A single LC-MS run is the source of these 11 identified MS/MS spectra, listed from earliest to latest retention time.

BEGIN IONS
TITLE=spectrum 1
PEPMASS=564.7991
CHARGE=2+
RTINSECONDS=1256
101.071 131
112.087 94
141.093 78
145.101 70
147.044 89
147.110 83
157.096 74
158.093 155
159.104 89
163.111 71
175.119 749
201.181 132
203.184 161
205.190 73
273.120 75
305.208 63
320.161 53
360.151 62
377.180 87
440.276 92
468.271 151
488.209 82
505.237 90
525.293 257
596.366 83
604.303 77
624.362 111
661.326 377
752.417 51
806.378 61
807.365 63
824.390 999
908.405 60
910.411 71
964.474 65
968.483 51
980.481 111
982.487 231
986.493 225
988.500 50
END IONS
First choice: [+304.2054]-YGVQSDR
Probability correct: 0.99
Mass error: -3.7 ppm; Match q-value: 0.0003
Assignments: 175.119 (y1); 377.180 (y3); 505.237 (y4); 604.303 (y5); 661.326 (y6); 468.271 (b1); 525.293 (b2); 624.362 (b3); 752.417 (b4); 158.093 (y1-NH3); 273.120 (y2-NH3); 360.151 (y3-NH3); 488.209 (y4-NH3); 440.276 (a1); 596.366 (a3); 157.096 (int(GV)); 101.071 (immonium Q); 112.087 (immonium R-NH3)

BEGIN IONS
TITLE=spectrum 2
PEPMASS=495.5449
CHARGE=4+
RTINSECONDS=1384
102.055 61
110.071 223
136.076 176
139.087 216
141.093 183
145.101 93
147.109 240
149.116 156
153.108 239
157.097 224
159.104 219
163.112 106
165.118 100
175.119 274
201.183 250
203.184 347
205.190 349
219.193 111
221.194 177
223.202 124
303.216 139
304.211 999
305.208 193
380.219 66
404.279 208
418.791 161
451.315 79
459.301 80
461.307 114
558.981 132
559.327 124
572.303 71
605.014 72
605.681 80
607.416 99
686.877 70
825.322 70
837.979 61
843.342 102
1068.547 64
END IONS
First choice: [+304.2054]-VK[+304.2054]YEEDK[+304.2054]R
Probability correct: 0.95
Mass error: -5.6 ppm; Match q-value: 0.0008
Assignments: 175.119 (y1); 607.416 (y2); 304.211 (y2++); 572.303 (y6++); 404.279 (b1); 418.791 (b2++); 686.877 (b6++); 102.055 (immonium E); 136.076 (immonium Y); 305.208 (whole tag)

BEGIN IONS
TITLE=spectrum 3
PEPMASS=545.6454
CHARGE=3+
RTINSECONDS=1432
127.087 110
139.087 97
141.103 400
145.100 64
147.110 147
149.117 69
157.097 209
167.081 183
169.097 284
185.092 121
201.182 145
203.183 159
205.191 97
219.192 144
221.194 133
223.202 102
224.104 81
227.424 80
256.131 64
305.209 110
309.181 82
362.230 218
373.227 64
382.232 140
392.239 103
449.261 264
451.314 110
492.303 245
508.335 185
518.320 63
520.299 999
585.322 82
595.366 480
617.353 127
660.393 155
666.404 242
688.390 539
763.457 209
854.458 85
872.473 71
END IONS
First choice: [+304.2054]-SGAPAPSPASGK[+304.2054]
Probability correct: 0.99
Mass error: -6.4 ppm; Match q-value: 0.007
Assignments: 451.314 (y1); 508.335 (y2); 595.366 (y3); 666.404 (y4); 763.457 (y5); 382.232 (y5++); 392.239 (b1); 449.261 (b2); 520.299 (b3); 617.353 (b4); 688.390 (b5); 872.473 (b7); 373.227 (y5-H2O++); 585.322 (y10-NH3++); 854.458 (b7-H2O); 492.303 (a3); 660.393 (a5); 157.097 (int(PS-CO)); 167.081 (int(PS-H2O)); 169.097 (int(AP)); 185.092 (int(PS)); 305.209 (whole tag)

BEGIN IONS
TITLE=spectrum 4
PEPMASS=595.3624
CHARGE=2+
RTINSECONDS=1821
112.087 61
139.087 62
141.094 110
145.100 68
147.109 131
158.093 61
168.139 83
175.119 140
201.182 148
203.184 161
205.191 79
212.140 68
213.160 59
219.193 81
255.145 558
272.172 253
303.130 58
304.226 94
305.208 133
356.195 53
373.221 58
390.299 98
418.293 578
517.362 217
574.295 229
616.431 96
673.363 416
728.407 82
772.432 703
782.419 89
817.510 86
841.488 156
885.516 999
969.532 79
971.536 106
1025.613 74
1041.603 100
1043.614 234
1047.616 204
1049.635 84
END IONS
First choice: [+304.2054]-IVVSNTPR
Probability correct: 0.99
Mass error: -2.6 ppm; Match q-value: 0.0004
Assignments: 175.119 (y1); 272.172 (y2); 373.221 (y3); 574.295 (y5); 673.363 (y6); 772.432 (y7); 418.293 (b1); 517.362 (b2); 616.431 (b3); 817.510 (b5); 158.093 (y1-NH3); 255.145 (y2-NH3); 356.195 (y3-NH3); 390.299 (a1); 303.130 (int(SNT)); 112.087 (immonium R-NH3)

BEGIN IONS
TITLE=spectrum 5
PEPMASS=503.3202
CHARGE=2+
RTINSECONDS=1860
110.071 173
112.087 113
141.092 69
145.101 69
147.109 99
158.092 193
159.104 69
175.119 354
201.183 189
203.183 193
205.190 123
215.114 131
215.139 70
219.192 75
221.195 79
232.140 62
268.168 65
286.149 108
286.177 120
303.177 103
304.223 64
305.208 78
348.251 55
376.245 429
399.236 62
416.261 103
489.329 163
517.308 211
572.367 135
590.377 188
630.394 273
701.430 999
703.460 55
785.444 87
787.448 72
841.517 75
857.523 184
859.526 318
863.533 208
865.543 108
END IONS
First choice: [+304.2054]-AITIAGR
Probability correct: 0.99
Mass error: -2.7 ppm; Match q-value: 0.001
Assignments: 175.119 (y1); 232.140 (y2); 303.177 (y3); 416.261 (y4); 517.308 (y5); 630.394 (y6); 376.245 (b1); 489.329 (b2); 590.377 (b3); 703.460 (b4); 158.092 (y1-NH3); 215.114 (y2-NH3); 286.149 (y3-NH3); 399.236 (y4-NH3); 572.367 (b3-H2O); 348.251 (a1); 215.139 (int(IT)); 286.177 (int(TIA)); 112.087 (immonium R-NH3)

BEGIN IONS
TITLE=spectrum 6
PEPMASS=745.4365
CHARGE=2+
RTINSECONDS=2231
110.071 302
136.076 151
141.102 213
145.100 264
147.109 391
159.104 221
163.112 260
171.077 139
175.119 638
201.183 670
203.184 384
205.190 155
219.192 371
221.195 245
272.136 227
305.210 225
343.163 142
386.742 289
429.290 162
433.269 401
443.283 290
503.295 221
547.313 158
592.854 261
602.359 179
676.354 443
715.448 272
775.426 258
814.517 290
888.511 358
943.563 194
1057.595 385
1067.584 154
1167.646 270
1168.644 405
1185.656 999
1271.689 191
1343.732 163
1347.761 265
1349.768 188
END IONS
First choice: [+304.2054]-QNEVLVTINR
Probability correct: 0.99
Mass error: +1.2 ppm; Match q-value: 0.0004
Assignments: 175.119 (y1); 503.295 (y4); 602.359 (y5); 715.448 (y6); 814.517 (y7); 943.563 (y8); 1057.595 (y9); 433.269 (b1); 547.313 (b2); 676.354 (b3); 775.426 (b4); 888.511 (b5); 272.136 (y2-NH3); 343.163 (int(NEV))

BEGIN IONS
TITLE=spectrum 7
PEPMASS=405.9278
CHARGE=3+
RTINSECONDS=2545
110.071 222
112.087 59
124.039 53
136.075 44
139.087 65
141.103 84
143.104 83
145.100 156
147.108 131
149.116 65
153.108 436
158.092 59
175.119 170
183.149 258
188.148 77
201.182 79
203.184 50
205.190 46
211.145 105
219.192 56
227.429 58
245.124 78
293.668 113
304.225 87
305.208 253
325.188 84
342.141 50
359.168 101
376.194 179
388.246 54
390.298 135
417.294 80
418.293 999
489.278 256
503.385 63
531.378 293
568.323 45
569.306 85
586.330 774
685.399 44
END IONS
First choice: [+304.2054]-IIVPLNSR
Probability correct: 0.99
Mass error: -3.1 ppm; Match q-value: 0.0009
Assignments: 175.119 (y1); 376.194 (y3); 489.278 (y4); 586.330 (y5); 293.668 (y5++); 685.399 (y6); 418.293 (b1); 531.378 (b2); 158.092 (y1-NH3); 245.124 (y2-NH3); 359.168 (y3-NH3); 568.323 (y5-H2O); 569.306 (y5-NH3); 390.298 (a1); 503.385 (a2); 183.149 (int(PL-CO)); 211.145 (int(PL)); 325.188 (int(PLN)); 112.087 (immonium R-NH3)

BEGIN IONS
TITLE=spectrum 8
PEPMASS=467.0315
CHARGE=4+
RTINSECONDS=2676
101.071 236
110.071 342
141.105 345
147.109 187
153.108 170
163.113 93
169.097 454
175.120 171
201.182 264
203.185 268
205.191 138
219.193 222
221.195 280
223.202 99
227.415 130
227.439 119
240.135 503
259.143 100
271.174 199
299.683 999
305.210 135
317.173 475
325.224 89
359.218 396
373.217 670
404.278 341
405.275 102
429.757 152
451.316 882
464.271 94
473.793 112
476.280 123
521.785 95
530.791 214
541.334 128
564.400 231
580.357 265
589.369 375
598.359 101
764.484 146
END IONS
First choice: [+304.2054]-VHGFLSDQLLK[+304.2054]
Probability correct: 0.99
Mass error: -3.4 ppm; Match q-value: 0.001
Assignments: 451.316 (y1); 564.400 (y2); 404.278 (b1); 541.334 (b2); 271.174 (b2++); 598.359 (b3); 299.683 (b3++); 373.217 (b4++); 429.757 (b5++); 530.791 (b7++); 464.271 (b6-H2O++); 521.785 (b7-H2O++); 101.071 (immonium Q); 110.071 (immonium H); 305.210 (whole tag)

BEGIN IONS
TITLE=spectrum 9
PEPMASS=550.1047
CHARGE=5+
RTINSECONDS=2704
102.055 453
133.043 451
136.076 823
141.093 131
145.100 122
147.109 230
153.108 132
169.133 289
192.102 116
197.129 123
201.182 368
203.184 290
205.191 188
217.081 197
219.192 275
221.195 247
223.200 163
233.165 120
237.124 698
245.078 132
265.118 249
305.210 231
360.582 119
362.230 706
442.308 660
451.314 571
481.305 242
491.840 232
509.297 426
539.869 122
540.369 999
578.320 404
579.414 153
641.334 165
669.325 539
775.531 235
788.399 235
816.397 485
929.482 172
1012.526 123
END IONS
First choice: [+304.2054]-GFC[+57.0215]FITYTDEEPVK[+304.2054]K[+304.2054]
Probability correct: 0.99
Mass error: +2.0 ppm; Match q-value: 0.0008
Assignments: 451.314 (y1); 442.308 (y2++); 491.840 (y3++); 540.369 (y4++); 360.582 (y4+++); 362.230 (b1); 509.297 (b2); 669.325 (b3); 816.397 (b4); 929.482 (b5); 481.305 (a2); 641.334 (a3); 788.399 (a4); 217.081 (int(TD)); 237.124 (int(TY-CO)); 265.118 (int(TY)); 102.055 (immonium E); 133.043 (immonium C(cam)); 136.076 (immonium Y); 305.210 (whole tag)

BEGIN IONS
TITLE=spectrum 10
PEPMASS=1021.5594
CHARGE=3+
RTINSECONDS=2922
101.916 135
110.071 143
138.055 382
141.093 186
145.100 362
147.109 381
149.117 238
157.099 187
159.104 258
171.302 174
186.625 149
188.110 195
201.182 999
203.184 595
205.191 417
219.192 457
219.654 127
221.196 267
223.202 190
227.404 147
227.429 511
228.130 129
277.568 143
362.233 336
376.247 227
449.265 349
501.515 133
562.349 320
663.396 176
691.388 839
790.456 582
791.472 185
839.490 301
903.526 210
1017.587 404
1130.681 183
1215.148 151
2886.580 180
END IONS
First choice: [+304.2054]-GSLEVLNLK[+304.2054]DVEEGDEK[+304.2054]FE
Probability correct: 0.90
Mass error: -0.8 ppm; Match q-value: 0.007
Assignments: 362.233 (b1); 449.265 (b2); 562.349 (b3); 691.388 (b4); 790.456 (b5); 1017.587 (b7); 1130.681 (b8); 839.490 (b10++); 663.396 (a4)

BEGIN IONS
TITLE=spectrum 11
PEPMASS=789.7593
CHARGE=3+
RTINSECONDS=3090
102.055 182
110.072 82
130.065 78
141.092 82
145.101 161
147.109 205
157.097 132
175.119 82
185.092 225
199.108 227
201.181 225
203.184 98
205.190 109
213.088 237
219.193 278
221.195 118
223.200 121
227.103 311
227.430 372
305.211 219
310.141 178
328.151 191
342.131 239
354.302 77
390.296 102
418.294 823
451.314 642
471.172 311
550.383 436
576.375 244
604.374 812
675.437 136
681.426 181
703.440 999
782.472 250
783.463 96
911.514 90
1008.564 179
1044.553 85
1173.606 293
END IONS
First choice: [+304.2054]-LWVPDEEVSPETMVK[+304.2054]
Probability correct: 0.99
Mass error: -3.9 ppm; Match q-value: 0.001
Assignments: 451.314 (y1); 550.383 (y2); 681.426 (y3); 782.472 (y4); 911.514 (y5); 1008.564 (y6); 418.294 (b1); 604.374 (b2); 703.440 (b3); 1044.553 (b6); 1173.606 (b7); 390.296 (a1); 576.375 (a2); 675.437 (a3); 157.097 (int(SP-CO)); 185.092 (int(SP)); 199.108 (int(PE-CO)); 213.088 (int(PD)); 227.103 (int(PE)); 310.141 (int(PET-H2O)); 328.151 (int(PET)); 471.172 (int(PDEE)); 102.055 (immonium E); 305.211 (whole tag)

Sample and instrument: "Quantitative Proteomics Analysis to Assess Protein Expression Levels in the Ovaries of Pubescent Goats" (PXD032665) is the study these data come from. Material from Capra hircus was analysed. Sample conditions: strain: Anhui white goat; material: ovary; itraq mix: prepubertal and pubertal ovaries. The proteins had been digested by trypsin. Recorded on Q Exactive HF.